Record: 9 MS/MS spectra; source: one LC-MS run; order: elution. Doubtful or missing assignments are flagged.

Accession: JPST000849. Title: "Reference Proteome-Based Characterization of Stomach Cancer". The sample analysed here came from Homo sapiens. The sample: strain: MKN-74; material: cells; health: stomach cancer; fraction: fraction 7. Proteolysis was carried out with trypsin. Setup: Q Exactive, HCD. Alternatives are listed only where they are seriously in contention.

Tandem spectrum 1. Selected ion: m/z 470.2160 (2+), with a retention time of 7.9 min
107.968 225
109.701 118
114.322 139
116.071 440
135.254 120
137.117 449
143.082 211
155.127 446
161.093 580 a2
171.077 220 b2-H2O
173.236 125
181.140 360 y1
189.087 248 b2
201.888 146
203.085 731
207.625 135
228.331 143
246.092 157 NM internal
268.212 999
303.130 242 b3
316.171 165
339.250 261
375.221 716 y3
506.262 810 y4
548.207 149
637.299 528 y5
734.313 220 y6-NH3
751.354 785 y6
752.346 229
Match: STNMMGHR(+6) 99%
Residues the ladder does not order: S1-T2, G6-H7

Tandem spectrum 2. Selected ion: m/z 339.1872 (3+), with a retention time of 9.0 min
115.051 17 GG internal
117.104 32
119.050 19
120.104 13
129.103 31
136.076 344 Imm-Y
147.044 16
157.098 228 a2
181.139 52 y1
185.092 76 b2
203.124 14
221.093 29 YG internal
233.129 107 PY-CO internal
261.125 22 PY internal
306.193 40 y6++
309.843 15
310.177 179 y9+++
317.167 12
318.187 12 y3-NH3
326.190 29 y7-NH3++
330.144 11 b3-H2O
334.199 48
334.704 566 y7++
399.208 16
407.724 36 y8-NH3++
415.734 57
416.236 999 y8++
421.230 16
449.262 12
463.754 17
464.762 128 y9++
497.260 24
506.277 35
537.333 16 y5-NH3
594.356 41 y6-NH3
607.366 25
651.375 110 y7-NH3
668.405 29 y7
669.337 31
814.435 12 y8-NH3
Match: SPYGGGR(+6)PGR(+6) 99%
Residues the ladder does not order: G5-G9

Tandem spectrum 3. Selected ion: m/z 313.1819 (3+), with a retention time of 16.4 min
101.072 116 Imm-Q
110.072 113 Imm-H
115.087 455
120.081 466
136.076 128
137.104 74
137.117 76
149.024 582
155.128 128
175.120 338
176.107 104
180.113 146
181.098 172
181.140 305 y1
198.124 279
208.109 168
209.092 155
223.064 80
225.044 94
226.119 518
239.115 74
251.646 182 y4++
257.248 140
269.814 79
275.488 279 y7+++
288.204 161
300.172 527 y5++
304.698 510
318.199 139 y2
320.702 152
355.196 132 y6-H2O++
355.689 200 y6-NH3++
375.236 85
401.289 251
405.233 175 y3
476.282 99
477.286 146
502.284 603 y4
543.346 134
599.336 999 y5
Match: LPQPPSHR(+6) 99%
Residues the ladder does not order: P2-Q3

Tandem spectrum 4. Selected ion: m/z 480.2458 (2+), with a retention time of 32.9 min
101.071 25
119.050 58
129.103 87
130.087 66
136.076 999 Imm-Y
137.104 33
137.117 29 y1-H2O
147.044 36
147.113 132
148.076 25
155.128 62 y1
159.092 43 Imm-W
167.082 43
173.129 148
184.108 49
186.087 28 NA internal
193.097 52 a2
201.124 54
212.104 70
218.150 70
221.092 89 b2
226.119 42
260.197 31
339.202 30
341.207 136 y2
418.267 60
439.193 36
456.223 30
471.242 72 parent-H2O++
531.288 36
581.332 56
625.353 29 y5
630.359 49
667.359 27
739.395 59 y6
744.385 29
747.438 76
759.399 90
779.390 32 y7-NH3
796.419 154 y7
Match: YGNANVWK(+8) 99%
Residues the ladder does not order: A4-V6

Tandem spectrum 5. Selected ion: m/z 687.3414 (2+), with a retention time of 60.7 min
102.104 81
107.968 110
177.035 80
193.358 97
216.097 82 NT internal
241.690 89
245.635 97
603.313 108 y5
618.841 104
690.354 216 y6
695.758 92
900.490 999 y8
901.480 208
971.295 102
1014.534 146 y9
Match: SGNTNPLSSFSTR(+6) 90%
Residues the ladder does not order: S1-T4, P6-L7, S9-R13

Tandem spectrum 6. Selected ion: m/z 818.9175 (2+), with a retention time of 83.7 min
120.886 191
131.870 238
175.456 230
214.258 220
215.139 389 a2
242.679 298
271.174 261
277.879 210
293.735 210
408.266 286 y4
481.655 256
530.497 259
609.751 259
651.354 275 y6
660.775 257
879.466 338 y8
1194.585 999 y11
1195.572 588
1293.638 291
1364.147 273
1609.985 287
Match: ELTVSNNDINEAGVR(+6) 90%
Residues the ladder does not order: E1-V4, S5-N7, D8-I9, N10-E11, A12-R15

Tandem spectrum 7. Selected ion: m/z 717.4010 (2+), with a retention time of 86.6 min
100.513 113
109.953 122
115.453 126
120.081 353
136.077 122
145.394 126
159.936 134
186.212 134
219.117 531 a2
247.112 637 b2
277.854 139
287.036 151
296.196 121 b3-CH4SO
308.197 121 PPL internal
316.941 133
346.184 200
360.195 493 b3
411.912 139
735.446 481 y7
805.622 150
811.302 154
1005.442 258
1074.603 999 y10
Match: M(ox)VIPNQPPLTATK(+8) 70%

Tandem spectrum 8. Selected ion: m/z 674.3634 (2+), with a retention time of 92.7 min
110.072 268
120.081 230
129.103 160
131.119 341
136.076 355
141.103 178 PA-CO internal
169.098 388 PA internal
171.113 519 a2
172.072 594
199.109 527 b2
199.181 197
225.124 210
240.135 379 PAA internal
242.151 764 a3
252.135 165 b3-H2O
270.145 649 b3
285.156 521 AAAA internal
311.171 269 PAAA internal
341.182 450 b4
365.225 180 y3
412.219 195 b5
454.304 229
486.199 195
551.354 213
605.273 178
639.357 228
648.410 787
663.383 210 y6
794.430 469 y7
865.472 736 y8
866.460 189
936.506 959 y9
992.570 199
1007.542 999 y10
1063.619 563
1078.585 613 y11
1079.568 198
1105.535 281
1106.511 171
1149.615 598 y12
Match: TPAAAAAMNLASPR(+6) 99%
Residues the ladder does not order: T1-P2, N9-A11, S12-R14

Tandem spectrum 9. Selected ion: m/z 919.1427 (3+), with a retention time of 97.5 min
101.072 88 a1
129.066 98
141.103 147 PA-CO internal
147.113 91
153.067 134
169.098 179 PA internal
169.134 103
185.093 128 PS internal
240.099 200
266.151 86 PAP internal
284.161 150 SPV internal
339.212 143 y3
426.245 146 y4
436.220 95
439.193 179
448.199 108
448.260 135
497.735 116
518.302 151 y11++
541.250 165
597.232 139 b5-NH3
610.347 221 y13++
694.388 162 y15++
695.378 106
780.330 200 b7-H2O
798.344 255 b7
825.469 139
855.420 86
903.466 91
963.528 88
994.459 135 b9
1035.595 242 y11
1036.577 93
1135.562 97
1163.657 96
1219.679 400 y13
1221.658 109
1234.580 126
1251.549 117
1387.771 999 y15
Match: QPSWDPSPVSSTVPAPSPLSAAAVSPSK(+8) 90%
Residues the ladder does not order: Q1-S7, P8-V9, S10-V13, P14-A15, P16-S17, P18-V24, P26-K28